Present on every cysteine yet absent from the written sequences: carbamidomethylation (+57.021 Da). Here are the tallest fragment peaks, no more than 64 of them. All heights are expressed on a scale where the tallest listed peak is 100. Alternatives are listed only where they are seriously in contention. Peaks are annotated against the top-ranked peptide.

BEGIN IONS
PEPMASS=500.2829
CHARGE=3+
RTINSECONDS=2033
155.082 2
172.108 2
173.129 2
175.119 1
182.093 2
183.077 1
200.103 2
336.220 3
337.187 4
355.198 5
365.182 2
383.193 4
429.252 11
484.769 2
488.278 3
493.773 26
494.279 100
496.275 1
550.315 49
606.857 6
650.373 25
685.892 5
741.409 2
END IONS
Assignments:
175.119	y1 +R
336.220	y5++
429.252	y7++ +GE
493.773	y8++ +E
550.315	y9++ +L
606.857	y10++ +I
650.373	y11++ +S
685.892	y12++ +A
200.103	b2 +QA
484.769	y8-H2O++
182.093	b2-H2O
183.077	b2-NH3
383.193	b4-NH3
496.275	b5-NH3
172.108	a2
494.279	parent-H2O+++
Proposed sequence: QASILEGENRILR
Match probability: 99%
Mods: none
Elemental formula: C63H111N21O21
Monoisotopic mass: 1497.8263 Da
Error: +0.4 ppm
Matched intensity: 92%
Cleavages seen: 8 of 12

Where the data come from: Sample details: run type: standard. Fragmentation mode: HCD. No biological sample was used; the peptides were synthesised.